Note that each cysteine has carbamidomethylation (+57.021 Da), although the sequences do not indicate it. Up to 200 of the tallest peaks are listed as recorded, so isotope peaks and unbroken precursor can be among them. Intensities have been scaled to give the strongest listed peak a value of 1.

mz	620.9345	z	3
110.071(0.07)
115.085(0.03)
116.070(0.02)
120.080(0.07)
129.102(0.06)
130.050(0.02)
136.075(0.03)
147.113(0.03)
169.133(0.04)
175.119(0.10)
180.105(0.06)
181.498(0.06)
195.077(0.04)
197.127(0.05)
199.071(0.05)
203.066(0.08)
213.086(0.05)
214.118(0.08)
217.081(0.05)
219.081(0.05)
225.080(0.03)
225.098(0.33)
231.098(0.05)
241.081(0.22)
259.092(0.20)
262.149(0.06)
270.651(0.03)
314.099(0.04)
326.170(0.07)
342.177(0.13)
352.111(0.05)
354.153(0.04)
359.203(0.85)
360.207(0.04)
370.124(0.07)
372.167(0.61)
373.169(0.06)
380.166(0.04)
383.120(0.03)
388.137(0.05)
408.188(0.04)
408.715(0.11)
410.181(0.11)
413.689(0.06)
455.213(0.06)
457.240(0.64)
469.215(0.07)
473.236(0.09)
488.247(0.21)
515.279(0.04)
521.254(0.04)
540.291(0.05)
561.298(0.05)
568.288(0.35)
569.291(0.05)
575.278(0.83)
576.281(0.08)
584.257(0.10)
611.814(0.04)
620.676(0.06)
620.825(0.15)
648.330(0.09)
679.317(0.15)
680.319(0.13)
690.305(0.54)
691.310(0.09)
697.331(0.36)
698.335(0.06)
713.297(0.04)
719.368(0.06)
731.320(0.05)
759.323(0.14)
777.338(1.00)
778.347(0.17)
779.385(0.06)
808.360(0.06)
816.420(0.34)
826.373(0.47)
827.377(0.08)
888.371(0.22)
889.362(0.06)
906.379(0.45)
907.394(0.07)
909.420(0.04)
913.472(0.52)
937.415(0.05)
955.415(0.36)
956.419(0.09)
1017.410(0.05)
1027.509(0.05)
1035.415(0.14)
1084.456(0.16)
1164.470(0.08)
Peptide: SHFPVEEEESDSEPSR (98%)
Molecular formula: C77H113N21O33; Calculated mass: 1859.7810 Da; Backbone bonds with an ion: 14 of 15; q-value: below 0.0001; Neutral mass: 1859.782 Da
Peaks accounted for: 110.071 [imm(H)], 120.080 [imm(F)], 169.133 [int(PV-CO)], 175.119 [y1], 180.105 [y3^2], 197.127 [int(PV)], 199.071 [int(ES-H2O)], 203.066 [int(SD)], 217.081 [int(ES)], 225.098 [b2], 231.098 [int(EE-CO)], 241.081 [int(EE-H2O)], 259.092 [int(EE)], 262.149 [y2], 326.170 [int(PVE)], 342.177 [y3-NH3], 354.153 [b3-H2O], 359.203 [y3], 360.207 [y3 iso1], 370.124 [int(EEE-H2O)], 372.167 [b3], 373.169 [b3 iso1], 380.166 [y7-H2O^2], 388.137 [int(EEE)], 413.689 [b7^2], 455.213 [int(PVEE)], 469.215 [b4], 473.236 [int(FPVE)], 488.247 [y4], 540.291 [a5], 568.288 [b5], 569.291 [b5 iso1], 575.278 [y5], 576.281 [y5 iso1], 584.257 [int(PVEEE)], 679.317 [b6-H2O], 680.319 [b6-H2O iso1], 690.305 [y6], 691.310 [y6 iso1], 697.331 [b6], 698.335 [b6 iso1], 713.297 [int(PVEEEE)], 759.323 [y7-H2O], 777.338 [y7], 778.347 [y7 iso1], 808.360 [b7-H2O], 826.373 [b7], 827.377 [b7 iso1], 888.371 [y8-H2O], 906.379 [y8], 955.415 [b8], 956.419 [b8 iso1], 1017.410 [y9-H2O], 1035.415 [y9], 1084.456 [b9], 1164.470 [y10]

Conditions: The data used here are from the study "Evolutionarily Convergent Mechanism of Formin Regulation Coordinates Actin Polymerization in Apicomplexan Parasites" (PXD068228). Organism(s): Toxoplasma gondii ME49. Sample conditions: strain: ME49; extract: in-gel tryptic digest. Enzymatic digestion was performed using trypsin. The data come from Orbitrap Eclipse.